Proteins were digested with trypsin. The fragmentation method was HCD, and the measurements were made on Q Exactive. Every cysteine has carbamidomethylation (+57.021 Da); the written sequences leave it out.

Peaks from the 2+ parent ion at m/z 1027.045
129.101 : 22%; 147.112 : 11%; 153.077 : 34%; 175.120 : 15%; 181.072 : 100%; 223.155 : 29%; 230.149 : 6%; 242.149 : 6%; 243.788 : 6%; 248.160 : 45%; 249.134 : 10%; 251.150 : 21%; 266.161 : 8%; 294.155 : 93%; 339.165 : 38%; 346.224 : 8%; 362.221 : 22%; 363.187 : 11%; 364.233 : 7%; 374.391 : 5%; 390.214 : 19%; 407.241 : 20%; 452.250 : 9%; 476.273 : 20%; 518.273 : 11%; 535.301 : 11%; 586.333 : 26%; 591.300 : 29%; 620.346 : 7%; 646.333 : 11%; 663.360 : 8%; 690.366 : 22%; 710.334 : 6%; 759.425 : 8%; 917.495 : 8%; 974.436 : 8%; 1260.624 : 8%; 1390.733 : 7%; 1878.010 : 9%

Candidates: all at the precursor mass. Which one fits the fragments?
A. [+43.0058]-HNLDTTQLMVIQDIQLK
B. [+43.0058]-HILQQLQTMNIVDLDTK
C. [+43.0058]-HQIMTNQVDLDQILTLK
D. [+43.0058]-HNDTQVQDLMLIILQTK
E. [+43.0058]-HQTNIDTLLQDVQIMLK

Answer: B
Tally of matched b and y ions: 2 for A, 13 for B, 2 for C, 3 for D and 2 for E.

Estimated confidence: 0.90
Peak assignments:
129.101 → y1-H2O
147.112 → y1
153.077 → a1
181.072 → b1
230.149 → y2-H2O
242.149 → internal LQ
248.160 → y2
266.161 → a2
294.155 → b2
363.187 → y3
407.241 → b3
476.273 → y4
518.273 → b4-NH3
535.301 → b4
591.300 → y5
646.333 → b5-NH3
663.360 → b5
690.366 → y6
759.425 → b6-NH3
917.495 → y8
1260.624 → y11-NH3
1390.733 → y12